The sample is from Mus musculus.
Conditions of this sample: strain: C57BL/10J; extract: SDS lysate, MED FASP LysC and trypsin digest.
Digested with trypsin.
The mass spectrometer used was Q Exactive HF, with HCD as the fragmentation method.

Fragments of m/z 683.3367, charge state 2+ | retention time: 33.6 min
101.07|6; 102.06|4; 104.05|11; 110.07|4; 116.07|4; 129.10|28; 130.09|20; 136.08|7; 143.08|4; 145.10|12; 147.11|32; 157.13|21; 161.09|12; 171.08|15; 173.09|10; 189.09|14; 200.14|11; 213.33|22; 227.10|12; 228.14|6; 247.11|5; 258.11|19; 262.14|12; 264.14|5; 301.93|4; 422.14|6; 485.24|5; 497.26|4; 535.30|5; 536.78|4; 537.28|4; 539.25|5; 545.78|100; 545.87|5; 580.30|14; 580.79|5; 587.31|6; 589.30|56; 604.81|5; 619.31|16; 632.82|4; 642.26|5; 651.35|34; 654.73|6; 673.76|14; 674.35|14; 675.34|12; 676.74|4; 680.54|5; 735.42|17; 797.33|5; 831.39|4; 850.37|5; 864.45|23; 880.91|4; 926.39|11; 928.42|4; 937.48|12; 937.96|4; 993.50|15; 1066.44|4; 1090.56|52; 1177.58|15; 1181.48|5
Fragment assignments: E immonium at 102.06, M immonium at 104.05, y1-H2O at 129.10, y1-NH3 at 130.09, y1 at 147.11, a2 at 161.09, b2-H2O at 171.08, b2 at 189.09, int(PE) at 227.10, b3-H2O at 258.11, b9-H2O++ at 485.24, y8++ at 497.26, y4 at 535.30, y9-H2O++ at 536.78, y9++ at 545.78, y10-H2O++ at 580.30, y10++ at 589.30, y11++ at 632.82, y6 at 735.42, y7 at 864.45, y8 at 993.50, y9 at 1090.56, y10 at 1177.58
Plausible peptides:
1. TSSPEESIRMTK, 99%
Modifications: none; Theoretical neutral mass: 1364.6606 Da; Precursor error: -1.3 ppm; Intensity explained: 59%; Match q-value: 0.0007; Protein match: Talin-2 (Tln2, Q71LX4); Measured neutral mass: 1364.659 Da